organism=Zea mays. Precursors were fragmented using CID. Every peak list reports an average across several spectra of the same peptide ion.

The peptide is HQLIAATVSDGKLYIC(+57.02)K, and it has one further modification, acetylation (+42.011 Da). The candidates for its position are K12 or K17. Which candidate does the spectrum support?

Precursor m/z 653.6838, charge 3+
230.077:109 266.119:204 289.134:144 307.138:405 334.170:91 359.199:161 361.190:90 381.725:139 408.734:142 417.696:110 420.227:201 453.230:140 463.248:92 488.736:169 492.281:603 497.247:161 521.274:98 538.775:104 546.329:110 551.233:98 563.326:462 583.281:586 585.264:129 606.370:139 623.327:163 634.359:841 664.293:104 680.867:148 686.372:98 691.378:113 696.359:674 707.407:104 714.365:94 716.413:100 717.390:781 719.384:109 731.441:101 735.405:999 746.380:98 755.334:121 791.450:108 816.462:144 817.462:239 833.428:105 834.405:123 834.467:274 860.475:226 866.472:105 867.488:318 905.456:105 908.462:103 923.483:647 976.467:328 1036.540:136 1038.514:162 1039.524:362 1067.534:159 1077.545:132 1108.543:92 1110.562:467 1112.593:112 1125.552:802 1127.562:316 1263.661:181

Modification at K12 explains y2 at 307.138, y4 at 583.281 and y5 at 696.359; modification at K17 does not. The location is K12: HQLIAATVSDGK(+42.01)LYIC(+57.02)K.

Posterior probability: 0.99
Peaks accounted for:
mz,ion
735.405,b7
634.359,b6
1125.552,y9
717.390,b7-H2O
696.359,y5
923.483,y7
492.281,b4
583.281,y4
563.326,b5
307.138,y2
834.467,b8
817.462,b8-NH3
266.119,b2
420.227,y3
1263.661,b12
623.327,b12-H2O++
1038.514,y8
359.199,b7-H2O++
816.462,b8-H2O
408.734,b8-H2O++
606.370,a6
1036.540,b10
866.472,y6
538.775,b11-NH3++
707.407,a7
1108.543,y9-NH3
361.190,b3-H2O